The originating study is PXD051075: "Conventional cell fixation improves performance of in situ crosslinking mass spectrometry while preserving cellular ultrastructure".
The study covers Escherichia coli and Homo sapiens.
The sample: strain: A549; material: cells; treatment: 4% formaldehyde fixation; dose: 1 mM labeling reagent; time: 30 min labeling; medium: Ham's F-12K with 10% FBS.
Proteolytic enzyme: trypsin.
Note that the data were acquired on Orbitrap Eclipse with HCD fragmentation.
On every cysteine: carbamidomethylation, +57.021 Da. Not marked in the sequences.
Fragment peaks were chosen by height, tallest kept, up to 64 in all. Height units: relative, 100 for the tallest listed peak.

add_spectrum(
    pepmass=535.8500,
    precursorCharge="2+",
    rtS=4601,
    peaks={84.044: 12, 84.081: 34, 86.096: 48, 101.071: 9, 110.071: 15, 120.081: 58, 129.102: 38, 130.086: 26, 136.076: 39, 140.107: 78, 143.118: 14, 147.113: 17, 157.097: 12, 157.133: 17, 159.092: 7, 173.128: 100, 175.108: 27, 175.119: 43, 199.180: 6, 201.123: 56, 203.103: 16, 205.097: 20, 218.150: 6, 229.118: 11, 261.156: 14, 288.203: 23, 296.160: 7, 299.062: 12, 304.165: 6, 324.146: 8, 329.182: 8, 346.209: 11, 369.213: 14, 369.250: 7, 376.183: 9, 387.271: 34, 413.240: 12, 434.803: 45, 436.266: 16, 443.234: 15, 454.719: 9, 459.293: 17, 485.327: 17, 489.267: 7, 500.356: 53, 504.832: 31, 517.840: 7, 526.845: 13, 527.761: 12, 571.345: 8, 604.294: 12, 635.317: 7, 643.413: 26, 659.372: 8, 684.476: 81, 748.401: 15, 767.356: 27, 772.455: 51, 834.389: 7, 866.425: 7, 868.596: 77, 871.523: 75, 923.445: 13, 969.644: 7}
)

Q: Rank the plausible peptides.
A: TTK(prop)K(prop)IVLR
Posterior probability: 90%

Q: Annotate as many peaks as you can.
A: 86.096 (L/I immonium), 175.108 (a2), 175.119 (y1), 203.103 (b2), 288.203 (y2), 369.213 (b3-H2O), 387.271 (y3), 434.803 (y6 2+), 485.327 (y7 2+), 500.356 (y4), 526.845 (precursor-H2O 2+), 571.345 (b4), 684.476 (y5), 868.596 (y6), 969.644 (y7)

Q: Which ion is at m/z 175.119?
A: m/z 175.119 is y1: the last residue (R), charge 1+.

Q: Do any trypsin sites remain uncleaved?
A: There are none.